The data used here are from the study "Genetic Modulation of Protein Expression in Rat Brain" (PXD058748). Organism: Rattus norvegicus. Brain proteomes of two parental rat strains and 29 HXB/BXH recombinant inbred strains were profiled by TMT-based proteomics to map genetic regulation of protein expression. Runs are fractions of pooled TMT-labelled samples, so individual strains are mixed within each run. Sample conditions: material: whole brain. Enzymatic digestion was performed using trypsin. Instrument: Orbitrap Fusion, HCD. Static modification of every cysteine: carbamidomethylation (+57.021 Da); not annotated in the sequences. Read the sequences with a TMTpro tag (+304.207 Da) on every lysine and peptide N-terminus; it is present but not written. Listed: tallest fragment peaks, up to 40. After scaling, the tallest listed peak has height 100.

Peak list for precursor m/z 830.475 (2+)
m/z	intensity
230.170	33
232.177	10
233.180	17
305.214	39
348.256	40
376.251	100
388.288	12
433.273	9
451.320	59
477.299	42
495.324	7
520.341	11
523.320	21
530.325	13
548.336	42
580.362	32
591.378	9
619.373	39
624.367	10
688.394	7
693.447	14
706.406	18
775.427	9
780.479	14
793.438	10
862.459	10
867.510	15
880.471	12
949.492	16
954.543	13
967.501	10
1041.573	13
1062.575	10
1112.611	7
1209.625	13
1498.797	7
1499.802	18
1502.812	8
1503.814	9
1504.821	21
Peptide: ATAASSSSLEK
Probability correct: 99%
Calculated monoisotopic mass: 1658.9336 Da; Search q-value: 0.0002; Neutral mass: 1658.935 Da; Order not fixed by the main ion series: none
Peak labels:
- 305.214: cleaved tag
- 348.256: a1
- 376.251: b1
- 451.320: y1
- 477.299: b2
- 520.341: a3
- 530.325: b3-H2O
- 548.336: b3
- 580.362: y2
- 591.378: a4
- 619.373: b4
- 688.394: b5-H2O
- 693.447: y3
- 706.406: b5
- 775.427: b6-H2O
- 780.479: y4
- 793.438: b6
- 862.459: b7-H2O
- 867.510: y5
- 880.471: b7
- 949.492: b8-H2O
- 954.543: y6
- 967.501: b8
- 1041.573: y7
- 1062.575: b9-H2O
- 1112.611: y8
- 1209.625: b10